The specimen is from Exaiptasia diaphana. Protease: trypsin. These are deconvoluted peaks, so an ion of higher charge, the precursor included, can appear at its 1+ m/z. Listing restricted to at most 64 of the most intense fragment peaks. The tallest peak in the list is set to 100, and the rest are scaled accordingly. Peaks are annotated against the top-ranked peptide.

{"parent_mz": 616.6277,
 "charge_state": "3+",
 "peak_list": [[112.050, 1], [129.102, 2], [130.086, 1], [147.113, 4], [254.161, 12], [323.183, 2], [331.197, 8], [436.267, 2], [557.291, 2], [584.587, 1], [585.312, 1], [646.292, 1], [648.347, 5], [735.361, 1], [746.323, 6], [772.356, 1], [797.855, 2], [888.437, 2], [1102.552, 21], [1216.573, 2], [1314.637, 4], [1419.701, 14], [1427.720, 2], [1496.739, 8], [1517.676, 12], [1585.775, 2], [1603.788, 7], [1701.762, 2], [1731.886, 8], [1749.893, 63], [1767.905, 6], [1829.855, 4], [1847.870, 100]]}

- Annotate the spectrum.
  147.113 y1 +K; 331.197 y3 +PS; 557.291 y5 +PE; 1102.552 y9; 1314.637 y11 +PD; 1427.720 y12 +L; 797.855 y13^2+ +S[Phospho]; 254.161 b2 +RP; 746.323 b6; 646.292 b10^2+; 1517.676 b12 +PE; 1701.762 b14 +PS; 129.102 y1-18; 130.086 y1-17; 1496.739 y13-98; 323.183 b3-98; 436.267 b4-98; 648.347 b6-98; 1419.701 b12-98; 1603.788 b14-98; 1847.870 parent

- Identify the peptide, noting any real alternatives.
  {"RPS[Phospho]LPDYPREPEPSK": 0.99}

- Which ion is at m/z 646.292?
  At m/z 646.292: b10^2+, corresponding to the first 10 residues (RPSLPDYPRE), charge 2+.

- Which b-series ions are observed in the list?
  b2, b6, b10, b12 and b14.

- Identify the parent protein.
  ZZ-type domain-containing protein (A0A913X9F1), residues 401 to 415.

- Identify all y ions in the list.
  y1, y3, y5, y9, y11, y12 and y13.